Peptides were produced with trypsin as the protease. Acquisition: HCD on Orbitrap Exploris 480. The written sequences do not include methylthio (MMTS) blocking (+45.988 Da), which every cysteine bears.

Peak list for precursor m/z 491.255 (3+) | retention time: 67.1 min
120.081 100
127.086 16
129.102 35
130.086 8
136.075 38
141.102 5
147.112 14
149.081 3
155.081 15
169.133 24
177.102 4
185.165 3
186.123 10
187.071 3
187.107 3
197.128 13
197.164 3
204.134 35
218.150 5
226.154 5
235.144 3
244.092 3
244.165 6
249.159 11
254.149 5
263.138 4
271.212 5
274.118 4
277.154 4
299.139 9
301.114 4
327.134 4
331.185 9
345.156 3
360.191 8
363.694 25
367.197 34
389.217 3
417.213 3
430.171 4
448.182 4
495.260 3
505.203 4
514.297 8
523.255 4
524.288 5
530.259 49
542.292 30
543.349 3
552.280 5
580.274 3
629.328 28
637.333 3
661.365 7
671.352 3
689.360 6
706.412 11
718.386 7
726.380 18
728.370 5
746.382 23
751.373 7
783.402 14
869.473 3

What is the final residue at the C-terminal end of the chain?
Lysine, symbol K.

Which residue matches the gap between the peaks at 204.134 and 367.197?
The observed gap, 163.063, agrees with the residue mass of tyrosine (Y), 163.063.

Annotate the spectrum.
ion	m/z
y1	147.112
y2	204.134
y3	367.197
y4	530.259
y5	629.328
y6	726.380
y6²⁺	363.694
y7	783.402
b6	542.292
b7	689.360
b8	746.382
y1-H2O	129.102
y1-NH3	130.086
y2-H2O	186.123
y2-NH3	187.107
b3-H2O²⁺	141.102
b6-NH3²⁺	263.138
b7-H2O	671.352
b8-H2O	728.370
a3	271.212
a6	514.297
a7	661.365
a8	718.386
internal GP-CO	127.086
internal GP	155.081
internal PV-CO	169.133
internal GE	187.071
internal PV	197.128
internal GEG	244.092
internal GPV	254.149
internal YY-CO	299.139
internal GEGG	301.114
internal YY	327.134
internal PVY	360.191
internal GPVY	417.213
internal PVYY	523.255
internal PVYYG	580.274
imm(F)	120.081
imm(Y)	136.075

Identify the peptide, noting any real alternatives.
KIGEGGFGPVYYGK (confidence 0.99)

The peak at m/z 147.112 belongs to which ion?
The ion observed at m/z 147.112 is y1. It represents the last residue (K), charge 1+.